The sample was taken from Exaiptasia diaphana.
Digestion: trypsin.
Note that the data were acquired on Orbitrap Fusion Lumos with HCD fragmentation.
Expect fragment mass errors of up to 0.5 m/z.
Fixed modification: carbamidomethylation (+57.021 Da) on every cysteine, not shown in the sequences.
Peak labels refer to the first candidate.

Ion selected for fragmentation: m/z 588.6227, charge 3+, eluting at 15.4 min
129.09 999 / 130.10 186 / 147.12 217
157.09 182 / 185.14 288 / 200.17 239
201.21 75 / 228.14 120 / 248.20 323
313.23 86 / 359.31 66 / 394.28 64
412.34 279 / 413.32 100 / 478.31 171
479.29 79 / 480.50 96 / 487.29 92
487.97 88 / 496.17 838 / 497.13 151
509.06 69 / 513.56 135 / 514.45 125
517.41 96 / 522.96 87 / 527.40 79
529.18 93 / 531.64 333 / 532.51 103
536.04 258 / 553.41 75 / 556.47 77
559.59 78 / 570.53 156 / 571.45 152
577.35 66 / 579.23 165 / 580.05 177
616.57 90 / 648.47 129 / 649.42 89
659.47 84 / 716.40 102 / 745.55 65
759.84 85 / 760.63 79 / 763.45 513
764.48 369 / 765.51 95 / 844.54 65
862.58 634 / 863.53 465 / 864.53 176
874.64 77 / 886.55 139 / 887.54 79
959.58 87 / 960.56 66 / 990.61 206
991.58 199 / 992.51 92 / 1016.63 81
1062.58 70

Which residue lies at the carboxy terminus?
K, lysine.

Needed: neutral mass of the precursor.
Subtract 1.00728 from the m/z and multiply the result by 3: 1762.846 Da.

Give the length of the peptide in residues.
17 residues in total.

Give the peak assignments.
m/z 147.12: y1 +K
m/z 513.56: y4 +HTK
m/z 862.58: y7 +SFD
m/z 959.58: y8 +P
m/z 480.50: y8++
m/z 1016.63: y9 +G
m/z 509.06: y9++
m/z 616.57: y11++ +NT
m/z 716.40: y13++ +SL
m/z 478.31: y13+++
m/z 759.84: y14++ +S
m/z 745.55: b15++
m/z 129.09: y1-H2O
m/z 359.31: y3-NH3
m/z 844.54: y7-H2O
m/z 228.14: b3-H2O
m/z 394.28: b9-H2O++
m/z 960.56: y8 13C

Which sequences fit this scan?
GSTSSLNTGPSFDHTKK (confident, 98%)